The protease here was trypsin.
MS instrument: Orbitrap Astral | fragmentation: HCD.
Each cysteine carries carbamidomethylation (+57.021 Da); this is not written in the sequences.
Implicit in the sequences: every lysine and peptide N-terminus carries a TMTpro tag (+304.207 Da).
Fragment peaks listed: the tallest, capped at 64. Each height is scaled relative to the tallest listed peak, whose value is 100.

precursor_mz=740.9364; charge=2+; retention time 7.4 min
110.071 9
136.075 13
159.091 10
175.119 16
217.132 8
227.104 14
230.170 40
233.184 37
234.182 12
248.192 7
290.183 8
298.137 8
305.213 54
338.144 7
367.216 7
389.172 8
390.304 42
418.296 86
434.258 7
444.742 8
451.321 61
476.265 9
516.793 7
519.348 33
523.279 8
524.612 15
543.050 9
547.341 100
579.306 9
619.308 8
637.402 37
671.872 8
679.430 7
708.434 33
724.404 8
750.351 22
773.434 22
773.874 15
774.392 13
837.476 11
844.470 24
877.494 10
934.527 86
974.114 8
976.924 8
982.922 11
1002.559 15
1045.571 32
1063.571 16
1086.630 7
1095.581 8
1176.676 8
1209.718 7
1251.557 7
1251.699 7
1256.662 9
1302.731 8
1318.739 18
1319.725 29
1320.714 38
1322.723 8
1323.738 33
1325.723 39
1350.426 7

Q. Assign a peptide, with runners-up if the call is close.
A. LEPEAWK 0.99

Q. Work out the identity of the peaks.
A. imm(W) (159.091), int EP (227.104), int PEA (298.137), whole tag (305.213), a1 (390.304), b1 (418.296), y1 (451.321), a2 (519.348), y6-H2O++ (523.279), b2 (547.341), y2 (637.402), y3 (708.434), b4 (773.434), y4 (837.476), b5 (844.470), y5 (934.527), y6 (1063.571)

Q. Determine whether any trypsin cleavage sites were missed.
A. Missed sites: 0.

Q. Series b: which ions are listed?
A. b1, b2, b4 and b5.